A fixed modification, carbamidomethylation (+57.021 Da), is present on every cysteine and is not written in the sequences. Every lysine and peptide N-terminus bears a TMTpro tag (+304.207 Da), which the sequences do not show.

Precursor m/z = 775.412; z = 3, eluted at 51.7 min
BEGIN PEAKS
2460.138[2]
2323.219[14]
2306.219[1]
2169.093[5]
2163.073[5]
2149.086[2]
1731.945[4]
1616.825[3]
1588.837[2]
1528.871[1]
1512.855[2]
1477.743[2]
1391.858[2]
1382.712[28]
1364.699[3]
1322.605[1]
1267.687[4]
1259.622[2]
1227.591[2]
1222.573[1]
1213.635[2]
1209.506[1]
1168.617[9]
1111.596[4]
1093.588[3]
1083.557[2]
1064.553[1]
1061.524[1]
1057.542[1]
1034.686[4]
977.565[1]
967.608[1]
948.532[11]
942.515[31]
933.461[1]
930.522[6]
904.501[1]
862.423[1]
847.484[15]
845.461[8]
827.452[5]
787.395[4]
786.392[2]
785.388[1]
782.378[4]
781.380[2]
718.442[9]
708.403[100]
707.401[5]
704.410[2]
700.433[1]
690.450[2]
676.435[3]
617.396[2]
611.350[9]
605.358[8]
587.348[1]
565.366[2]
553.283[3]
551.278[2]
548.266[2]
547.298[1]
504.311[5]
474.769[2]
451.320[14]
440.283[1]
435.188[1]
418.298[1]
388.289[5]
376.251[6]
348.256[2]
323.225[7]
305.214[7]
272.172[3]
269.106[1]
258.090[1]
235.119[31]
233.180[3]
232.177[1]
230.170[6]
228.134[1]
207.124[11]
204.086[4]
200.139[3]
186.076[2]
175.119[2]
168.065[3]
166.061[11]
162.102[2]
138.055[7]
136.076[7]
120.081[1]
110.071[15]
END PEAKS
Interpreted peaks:
110.07  immonium H
136.08  immonium Y
207.12  internal PH-CO
235.12  internal PH
258.09  internal PC
305.21  whole tag
348.26  a1
376.25  b1
435.19  internal YGVD
451.32  y1
504.31  b2
587.35  b3-H2O
605.36  b3
611.35  y2
690.45  a4
700.43  b4-H2O
708.40  y3
718.44  b4
827.45  y4-H2O
845.46  y4
847.48  b5
930.52  b6-H2O
942.52  y5
948.53  b6
1057.54  y6
1093.59  b7-H2O
1111.60  b7
1168.62  b8
1213.64  y8
1267.69  b9
1364.70  b10-H2O
1382.71  b10
1477.74  y10
1588.84  a12
1616.83  b12
Top hit: AQTLETYGVDPHPCK
Chance of being right: 99%
Modified residues: only the fixed ones
Formula: C90[13C]14H164N22[15N]4O31S
Monoisotopic mass: 2323.2128 Da
Matched intensity: 70%
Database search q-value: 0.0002
Protein match: FERM domain containing 5 (Frmd5, A0ABK0LPZ1)
Location: 199-213
Taxon: Rattus norvegicus

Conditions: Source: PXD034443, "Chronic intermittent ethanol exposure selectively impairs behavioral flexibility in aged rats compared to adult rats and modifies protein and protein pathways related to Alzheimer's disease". Taxon: Rattus norvegicus. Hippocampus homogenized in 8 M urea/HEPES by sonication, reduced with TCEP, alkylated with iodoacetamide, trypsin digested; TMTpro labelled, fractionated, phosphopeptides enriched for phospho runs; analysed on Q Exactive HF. Sample conditions: material: hippocampus; time: young adult (8 weeks old at start); tmt mix: ethanol gavage and water gavage rats; fraction: 23. The protease used was trypsin. Measured on Q Exactive HF.